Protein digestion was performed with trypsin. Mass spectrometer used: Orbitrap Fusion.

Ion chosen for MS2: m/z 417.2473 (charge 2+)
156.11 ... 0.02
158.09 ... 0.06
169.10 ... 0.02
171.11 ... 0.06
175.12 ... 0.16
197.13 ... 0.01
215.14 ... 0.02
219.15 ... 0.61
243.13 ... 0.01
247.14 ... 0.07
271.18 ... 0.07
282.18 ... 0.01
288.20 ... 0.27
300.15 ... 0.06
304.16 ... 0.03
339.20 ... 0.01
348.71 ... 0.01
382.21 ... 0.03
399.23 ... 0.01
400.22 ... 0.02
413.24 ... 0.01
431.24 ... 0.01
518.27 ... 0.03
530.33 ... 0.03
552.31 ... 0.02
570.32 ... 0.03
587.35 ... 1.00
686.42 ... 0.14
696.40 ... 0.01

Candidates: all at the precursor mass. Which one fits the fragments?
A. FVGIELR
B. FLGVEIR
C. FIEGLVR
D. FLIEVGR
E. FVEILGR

Answer: A
Matching the b and y ions to the spectrum gives 7 for A, 3 for B, 2 for C, 2 for D and 4 for E.

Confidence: 0.99
Peak assignments: y(1) (175.12), y(2) (288.20), y(4) (530.33), y(5) (587.35), y(6) (686.42), b(2) (247.14), b(3) (304.16), y(1)-NH3 (158.09), y(2)-NH3 (271.18), y(3)-H2O (399.23), y(3)-NH3 (400.22), y(5)-NH3 (570.32), a(2) (219.15), int. GI (171.11), int. IE-CO (215.14), int. IE (243.13), int. GIE (300.15), int. GIEL (413.24)